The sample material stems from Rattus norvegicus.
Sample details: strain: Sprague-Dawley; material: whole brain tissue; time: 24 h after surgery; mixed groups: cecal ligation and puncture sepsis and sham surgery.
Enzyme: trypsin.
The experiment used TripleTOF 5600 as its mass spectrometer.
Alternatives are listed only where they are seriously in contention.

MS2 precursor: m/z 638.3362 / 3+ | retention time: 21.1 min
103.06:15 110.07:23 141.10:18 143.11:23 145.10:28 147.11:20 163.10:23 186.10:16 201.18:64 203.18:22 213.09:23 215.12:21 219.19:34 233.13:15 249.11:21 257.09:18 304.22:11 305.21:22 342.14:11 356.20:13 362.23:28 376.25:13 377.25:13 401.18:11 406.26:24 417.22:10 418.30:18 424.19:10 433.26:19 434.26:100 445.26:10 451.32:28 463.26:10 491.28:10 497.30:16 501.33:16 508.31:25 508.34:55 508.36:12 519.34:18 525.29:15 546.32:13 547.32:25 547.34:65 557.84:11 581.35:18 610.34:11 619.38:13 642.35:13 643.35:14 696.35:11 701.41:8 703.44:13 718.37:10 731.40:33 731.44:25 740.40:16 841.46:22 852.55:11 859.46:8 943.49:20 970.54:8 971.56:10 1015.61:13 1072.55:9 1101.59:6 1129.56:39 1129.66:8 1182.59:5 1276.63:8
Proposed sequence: [iTRAQ8plex]-ELPSPDEGFEGK[iTRAQ8plex] (almost certain)
Share of listed intensity explained: 29% | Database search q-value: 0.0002 | Precursor neutral mass: 1911.987 Da
Ions assigned: {"a1": 406.26, "b1": 434.26, "y1": 451.32, "y2": 508.34, "a2": 519.34, "b2": 547.34, "y5": 841.46, "b6": 943.49, "b7": 1072.55, "b8": 1129.56, "y8": 1182.59, "b9": 1276.63}